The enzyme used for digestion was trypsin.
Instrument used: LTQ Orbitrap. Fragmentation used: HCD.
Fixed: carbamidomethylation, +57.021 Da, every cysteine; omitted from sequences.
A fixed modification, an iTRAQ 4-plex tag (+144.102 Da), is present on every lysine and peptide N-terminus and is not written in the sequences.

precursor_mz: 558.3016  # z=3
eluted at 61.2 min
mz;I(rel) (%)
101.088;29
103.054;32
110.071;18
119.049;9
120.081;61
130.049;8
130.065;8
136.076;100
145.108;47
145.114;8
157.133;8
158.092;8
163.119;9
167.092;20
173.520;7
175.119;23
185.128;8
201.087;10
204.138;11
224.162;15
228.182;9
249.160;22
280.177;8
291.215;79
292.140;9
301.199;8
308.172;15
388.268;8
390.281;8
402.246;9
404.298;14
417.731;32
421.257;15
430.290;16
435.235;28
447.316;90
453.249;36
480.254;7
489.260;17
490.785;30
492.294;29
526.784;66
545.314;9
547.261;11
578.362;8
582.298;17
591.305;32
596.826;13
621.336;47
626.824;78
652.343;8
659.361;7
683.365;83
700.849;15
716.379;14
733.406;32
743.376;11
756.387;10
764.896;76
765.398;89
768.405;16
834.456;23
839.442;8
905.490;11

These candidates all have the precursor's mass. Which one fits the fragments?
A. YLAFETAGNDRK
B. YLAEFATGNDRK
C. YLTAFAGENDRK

B; YLAEFATGNDRK. Matched ions (b and y): 13 for A, 18 for B and 7 for C.

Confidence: 0.99
Fragment assignments:
120.081 F immonium
136.076 Y immonium
145.108 tag ion
157.133 internal LA-28
185.128 internal LA
201.087 internal AE
224.162 y2^2+
280.177 a1
291.215 y1
308.172 b1
417.731 y6^2+
421.257 b2
430.290 y2-17
447.316 y2
453.249 y7^2+
492.294 b3
526.784 y8^2+
545.314 y3-17
582.298 y9-18^2+
591.305 y9^2+
621.336 b4
626.824 y10^2+
659.361 y4-17
683.365 y11^2+
716.379 y5-17
733.406 y5
768.405 b5
834.456 y6
839.442 b6
905.490 y7